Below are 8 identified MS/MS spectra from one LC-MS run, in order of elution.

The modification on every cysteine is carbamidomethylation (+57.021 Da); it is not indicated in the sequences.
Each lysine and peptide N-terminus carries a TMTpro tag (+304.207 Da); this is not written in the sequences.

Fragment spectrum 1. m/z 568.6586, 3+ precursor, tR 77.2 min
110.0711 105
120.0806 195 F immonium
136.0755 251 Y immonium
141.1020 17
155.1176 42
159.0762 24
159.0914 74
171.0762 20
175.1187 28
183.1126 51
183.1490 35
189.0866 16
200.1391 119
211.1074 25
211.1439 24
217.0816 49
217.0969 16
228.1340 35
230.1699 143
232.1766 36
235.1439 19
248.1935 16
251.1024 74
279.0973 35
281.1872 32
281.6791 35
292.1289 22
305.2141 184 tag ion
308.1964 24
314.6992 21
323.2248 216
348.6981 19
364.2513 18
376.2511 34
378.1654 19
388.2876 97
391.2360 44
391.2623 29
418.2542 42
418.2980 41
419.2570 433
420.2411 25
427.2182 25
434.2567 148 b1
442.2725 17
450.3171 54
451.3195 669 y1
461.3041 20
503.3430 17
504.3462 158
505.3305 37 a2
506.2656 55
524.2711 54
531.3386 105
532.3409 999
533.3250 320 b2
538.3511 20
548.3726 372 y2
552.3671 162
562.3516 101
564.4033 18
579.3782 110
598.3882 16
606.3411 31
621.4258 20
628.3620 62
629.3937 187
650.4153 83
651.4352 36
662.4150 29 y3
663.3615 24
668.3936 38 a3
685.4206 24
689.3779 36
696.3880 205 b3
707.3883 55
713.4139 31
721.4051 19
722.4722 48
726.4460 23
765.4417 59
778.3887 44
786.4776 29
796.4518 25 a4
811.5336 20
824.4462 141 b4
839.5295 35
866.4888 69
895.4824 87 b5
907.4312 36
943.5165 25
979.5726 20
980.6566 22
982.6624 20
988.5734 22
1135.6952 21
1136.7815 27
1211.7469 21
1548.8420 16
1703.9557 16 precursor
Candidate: EVYQAFNPK (confidence 99%)
Precursor error: +0.0 ppm | Cleavages seen: 8 of 8 | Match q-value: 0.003 | Order not fixed by the main ion series: none

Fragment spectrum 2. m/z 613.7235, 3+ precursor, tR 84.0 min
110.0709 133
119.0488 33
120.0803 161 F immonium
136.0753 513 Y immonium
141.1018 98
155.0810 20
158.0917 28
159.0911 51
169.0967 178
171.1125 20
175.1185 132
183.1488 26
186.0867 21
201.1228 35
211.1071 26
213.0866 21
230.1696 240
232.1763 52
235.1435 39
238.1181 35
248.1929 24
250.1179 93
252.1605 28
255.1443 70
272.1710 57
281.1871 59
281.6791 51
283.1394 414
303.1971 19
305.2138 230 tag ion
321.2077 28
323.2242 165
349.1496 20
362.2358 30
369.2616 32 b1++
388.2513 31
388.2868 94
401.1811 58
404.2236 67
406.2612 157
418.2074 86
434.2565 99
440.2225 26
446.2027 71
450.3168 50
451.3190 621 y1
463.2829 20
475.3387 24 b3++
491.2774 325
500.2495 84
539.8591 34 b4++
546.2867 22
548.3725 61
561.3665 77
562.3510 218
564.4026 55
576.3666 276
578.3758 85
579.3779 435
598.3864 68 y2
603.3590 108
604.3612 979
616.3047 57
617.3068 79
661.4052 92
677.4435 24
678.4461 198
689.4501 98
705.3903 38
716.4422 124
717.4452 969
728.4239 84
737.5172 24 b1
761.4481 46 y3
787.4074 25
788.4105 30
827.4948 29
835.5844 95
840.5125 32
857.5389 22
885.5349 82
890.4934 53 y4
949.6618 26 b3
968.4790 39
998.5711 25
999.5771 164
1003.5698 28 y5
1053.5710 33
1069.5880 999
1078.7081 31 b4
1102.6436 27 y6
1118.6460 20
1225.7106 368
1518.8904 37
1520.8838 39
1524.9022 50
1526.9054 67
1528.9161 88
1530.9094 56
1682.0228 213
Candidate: KVIEYFK (confidence 90%)
Precursor error: -0.0 ppm | Cleavages seen: 6 of 6 | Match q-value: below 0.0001 | Order not fixed by the main ion series: none
Likely interfering peptide: EGIIPANYVQK/3 at m/z 614.03, with b2 491.28, y2 579.38, b3 604.36, y3 678.45, b4 717.45, b6 885.53, b7 999.58

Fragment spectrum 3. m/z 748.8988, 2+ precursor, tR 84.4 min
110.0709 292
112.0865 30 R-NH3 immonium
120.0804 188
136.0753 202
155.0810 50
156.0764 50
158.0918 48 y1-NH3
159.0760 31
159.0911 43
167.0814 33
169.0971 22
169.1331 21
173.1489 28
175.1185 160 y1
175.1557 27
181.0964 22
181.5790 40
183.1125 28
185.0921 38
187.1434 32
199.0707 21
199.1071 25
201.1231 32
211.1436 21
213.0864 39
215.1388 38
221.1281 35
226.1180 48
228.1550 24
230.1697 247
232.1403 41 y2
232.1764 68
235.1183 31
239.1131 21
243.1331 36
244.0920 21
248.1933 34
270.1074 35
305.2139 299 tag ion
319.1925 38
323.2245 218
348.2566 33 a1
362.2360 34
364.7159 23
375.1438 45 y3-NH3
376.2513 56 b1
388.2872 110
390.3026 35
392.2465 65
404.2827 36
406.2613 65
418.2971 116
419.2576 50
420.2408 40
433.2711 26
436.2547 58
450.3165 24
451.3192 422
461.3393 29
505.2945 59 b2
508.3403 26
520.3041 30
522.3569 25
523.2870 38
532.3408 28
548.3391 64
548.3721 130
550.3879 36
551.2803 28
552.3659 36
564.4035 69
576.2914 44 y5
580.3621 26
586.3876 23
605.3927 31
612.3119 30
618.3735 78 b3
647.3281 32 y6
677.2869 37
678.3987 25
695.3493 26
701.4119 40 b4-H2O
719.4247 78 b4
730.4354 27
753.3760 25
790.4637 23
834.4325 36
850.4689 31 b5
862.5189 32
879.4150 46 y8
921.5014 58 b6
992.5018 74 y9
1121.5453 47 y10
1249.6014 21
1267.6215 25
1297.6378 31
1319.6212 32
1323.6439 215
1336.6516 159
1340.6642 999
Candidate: AELTMAALCGR (confidence 90%)
Precursor error: +1.3 ppm | Cleavages seen: 8 of 10 | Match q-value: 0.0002 | Order not fixed by the main ion series: A7-C9

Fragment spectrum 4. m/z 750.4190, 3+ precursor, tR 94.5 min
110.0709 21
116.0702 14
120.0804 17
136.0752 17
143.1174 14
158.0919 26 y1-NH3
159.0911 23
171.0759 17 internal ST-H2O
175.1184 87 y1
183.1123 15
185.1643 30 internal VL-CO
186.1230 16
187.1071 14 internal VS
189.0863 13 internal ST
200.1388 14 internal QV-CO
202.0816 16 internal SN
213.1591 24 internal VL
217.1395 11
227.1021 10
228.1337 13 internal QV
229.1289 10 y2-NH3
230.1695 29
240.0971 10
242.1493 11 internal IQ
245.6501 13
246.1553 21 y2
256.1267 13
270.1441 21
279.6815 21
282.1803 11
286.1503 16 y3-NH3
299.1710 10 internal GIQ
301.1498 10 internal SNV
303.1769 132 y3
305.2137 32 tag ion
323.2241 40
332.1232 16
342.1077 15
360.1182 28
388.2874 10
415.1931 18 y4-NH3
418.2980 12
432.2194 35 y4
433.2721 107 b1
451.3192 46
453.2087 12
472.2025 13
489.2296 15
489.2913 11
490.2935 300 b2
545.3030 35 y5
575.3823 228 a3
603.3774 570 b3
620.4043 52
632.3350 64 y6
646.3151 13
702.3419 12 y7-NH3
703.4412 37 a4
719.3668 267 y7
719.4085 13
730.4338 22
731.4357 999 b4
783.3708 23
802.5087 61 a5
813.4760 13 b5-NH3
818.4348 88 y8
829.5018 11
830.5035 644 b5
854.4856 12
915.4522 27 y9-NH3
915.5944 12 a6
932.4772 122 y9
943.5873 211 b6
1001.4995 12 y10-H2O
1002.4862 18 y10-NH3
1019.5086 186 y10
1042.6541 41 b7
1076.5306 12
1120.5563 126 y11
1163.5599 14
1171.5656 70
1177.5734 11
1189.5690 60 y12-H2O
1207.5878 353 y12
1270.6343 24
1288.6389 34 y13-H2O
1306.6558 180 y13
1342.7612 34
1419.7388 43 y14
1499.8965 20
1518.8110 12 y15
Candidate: QGIQVLVSTSNVSSLEGAR (confidence 99%)
Precursor error: +0.2 ppm | Cleavages seen: 18 of 18 | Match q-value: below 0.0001 | Order not fixed by the main ion series: none

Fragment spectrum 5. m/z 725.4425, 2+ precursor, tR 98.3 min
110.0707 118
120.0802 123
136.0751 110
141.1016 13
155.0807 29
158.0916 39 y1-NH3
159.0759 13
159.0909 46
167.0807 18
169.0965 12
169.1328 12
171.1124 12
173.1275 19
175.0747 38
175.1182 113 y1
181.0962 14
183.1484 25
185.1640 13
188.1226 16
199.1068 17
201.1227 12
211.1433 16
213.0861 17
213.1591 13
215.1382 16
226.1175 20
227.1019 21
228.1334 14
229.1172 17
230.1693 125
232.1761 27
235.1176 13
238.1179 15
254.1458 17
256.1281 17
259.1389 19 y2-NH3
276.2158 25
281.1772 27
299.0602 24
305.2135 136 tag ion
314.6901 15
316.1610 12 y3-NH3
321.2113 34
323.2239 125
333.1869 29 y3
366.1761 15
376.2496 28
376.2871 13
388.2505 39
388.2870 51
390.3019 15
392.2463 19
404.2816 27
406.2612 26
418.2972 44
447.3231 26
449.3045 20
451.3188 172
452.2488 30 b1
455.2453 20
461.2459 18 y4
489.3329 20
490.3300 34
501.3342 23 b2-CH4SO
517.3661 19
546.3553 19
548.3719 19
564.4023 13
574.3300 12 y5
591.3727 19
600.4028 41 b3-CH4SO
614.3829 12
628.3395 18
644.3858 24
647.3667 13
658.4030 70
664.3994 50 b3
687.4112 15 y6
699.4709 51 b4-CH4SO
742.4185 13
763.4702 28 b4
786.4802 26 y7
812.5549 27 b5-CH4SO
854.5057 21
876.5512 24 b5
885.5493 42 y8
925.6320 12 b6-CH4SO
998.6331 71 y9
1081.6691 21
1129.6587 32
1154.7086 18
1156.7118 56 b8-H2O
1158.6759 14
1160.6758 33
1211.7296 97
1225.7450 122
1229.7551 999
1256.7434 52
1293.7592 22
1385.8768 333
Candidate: M(+15.99)LVVLLQGTR (confidence 90%)
Precursor error: -0.4 ppm | Cleavages seen: 8 of 9 | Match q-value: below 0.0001 | Order not fixed by the main ion series: G8-T9

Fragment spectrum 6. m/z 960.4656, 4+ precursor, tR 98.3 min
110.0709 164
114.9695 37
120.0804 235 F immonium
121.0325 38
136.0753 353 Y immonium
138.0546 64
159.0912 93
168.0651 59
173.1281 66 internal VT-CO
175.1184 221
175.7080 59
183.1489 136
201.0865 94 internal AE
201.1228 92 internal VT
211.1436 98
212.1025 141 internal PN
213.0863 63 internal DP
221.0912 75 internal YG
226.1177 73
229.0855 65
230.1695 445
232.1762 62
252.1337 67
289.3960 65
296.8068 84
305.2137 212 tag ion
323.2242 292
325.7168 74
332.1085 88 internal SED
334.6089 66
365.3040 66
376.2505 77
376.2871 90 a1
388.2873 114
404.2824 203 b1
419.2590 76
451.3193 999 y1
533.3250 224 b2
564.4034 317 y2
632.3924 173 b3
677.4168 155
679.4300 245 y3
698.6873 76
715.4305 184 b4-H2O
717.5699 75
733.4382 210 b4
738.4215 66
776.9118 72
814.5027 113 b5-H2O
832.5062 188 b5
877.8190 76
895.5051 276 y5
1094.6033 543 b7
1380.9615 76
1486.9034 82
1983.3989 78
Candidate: VEVTVFDPNSLDPNRCESCYGAESEDIK (confidence 90%)
Precursor error: +0.3 ppm | Cleavages seen: 10 of 27 | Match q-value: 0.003 | Order not fixed by the main ion series: F6-D7, P8-E23, S24-E25

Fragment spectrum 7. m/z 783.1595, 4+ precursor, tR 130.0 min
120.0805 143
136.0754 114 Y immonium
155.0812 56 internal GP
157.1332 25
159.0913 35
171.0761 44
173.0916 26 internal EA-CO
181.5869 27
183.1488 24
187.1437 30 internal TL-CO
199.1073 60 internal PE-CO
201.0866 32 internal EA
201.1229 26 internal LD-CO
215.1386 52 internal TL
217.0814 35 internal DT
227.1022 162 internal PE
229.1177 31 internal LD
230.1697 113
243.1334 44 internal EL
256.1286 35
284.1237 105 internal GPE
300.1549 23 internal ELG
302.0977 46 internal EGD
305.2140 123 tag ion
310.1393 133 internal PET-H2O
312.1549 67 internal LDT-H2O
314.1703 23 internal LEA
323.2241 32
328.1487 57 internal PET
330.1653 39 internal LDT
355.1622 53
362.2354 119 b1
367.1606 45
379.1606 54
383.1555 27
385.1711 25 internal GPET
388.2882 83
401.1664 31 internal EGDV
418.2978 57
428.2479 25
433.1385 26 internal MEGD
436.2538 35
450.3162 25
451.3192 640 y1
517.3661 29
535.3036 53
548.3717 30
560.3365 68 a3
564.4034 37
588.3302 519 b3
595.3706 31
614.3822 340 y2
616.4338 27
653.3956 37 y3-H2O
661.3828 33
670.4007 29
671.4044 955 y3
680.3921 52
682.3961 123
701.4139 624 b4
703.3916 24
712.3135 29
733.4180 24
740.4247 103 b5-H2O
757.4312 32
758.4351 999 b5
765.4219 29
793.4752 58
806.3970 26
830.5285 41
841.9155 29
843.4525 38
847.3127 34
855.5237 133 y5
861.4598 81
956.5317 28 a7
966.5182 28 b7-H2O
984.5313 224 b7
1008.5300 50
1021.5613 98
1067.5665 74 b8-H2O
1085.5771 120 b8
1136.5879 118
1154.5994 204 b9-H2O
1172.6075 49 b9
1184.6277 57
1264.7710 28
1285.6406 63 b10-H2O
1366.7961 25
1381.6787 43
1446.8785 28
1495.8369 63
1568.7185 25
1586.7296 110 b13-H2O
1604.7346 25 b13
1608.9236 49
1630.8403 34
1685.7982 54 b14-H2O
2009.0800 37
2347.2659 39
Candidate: GPELGPETSMEGDVLDTLEALGYK (confidence 99%)
Precursor error: +0.1 ppm | Cleavages seen: 12 of 23 | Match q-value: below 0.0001 | Order not fixed by the main ion series: P2-E3, P6-E7, M10-D13, V14-E19, A20-L21
Likely interfering peptide: TEPATGFIDGDLIESFLDISRPK/4 at m/z 783.18, with b2 535.30, y2 548.37, b4 703.39, b6 861.46, b7 1008.53, y9 1366.80, y10 1495.84, y11 1608.92, y15 2009.08

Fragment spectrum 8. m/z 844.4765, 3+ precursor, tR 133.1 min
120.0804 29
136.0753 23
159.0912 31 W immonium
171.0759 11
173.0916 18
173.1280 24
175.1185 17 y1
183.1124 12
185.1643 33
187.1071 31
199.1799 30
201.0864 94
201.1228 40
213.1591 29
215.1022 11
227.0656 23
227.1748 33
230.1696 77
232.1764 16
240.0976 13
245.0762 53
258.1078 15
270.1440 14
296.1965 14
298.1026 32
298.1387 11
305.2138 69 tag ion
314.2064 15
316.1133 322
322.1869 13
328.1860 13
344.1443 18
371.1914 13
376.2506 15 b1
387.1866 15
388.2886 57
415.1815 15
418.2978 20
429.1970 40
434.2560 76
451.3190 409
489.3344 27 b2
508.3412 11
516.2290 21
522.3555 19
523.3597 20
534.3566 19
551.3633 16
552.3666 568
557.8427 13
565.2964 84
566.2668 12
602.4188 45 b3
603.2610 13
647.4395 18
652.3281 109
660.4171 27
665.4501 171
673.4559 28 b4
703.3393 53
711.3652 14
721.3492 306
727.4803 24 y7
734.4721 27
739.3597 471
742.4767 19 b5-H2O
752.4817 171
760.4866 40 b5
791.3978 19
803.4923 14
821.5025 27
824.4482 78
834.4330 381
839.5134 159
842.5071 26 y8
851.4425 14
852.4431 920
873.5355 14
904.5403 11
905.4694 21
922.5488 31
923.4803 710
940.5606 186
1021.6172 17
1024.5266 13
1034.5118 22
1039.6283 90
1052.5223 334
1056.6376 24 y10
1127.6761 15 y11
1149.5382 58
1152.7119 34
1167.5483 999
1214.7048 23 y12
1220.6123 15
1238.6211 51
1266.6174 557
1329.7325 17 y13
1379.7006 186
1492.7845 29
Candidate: ALLASWGAQDSATLDALLAALR (confidence 90%)
Precursor error: -0.1 ppm | Cleavages seen: 12 of 21 | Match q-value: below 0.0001 | Order not fixed by the main ion series: W6-Q9, T13-L14, A16-L21

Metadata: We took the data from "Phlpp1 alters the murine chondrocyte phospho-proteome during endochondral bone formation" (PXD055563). The origin of the sample is Mus musculus. Sample details: material: chondrocytes; extract: total protein (unenriched); fraction: 09. Enzyme: trypsin. MS used: Orbitrap Fusion Lumos.